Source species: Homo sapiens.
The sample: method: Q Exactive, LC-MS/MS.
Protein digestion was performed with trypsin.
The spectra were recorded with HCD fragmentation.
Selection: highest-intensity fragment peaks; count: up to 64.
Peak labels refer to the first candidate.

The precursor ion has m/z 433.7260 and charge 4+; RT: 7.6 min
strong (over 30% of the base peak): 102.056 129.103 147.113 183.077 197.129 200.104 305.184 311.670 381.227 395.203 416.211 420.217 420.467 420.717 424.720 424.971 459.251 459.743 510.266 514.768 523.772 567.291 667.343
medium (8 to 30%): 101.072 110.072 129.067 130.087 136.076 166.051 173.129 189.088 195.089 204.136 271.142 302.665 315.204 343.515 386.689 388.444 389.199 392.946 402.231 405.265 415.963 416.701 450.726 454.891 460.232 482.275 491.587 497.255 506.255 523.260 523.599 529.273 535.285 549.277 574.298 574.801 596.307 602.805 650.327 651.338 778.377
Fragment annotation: 147.113 -> y1 +K, 402.231 -> y6++, 459.251 -> y7++ +N, 523.772 -> y8++ +E, 574.298 -> y9++ +T, 602.805 -> y10++ +G, 497.255 -> y12+++ +RE, 129.103 -> y1-H2O, 130.087 -> y1-NH3, 514.768 -> y8-H2O++, 381.227 -> b3-H2O, 510.266 -> b4-H2O, 567.291 -> b5-H2O, 102.056 -> a1, 101.072 -> Imm-Q, 574.801 -> y9++ isotope
Best candidate: ELREGTENERSRQK
Est. probability: 0.99
Lower-ranked matches: none
Elemental formula: C68H118N26O27
Theoretical neutral mass: 1730.8660 Da
Intensity explained: 32%
Protein match: Stromal interaction molecule 1 (STIM1, Q13586)
Residues the ladder does not order: E1-L2, R3-E4, E9-Q13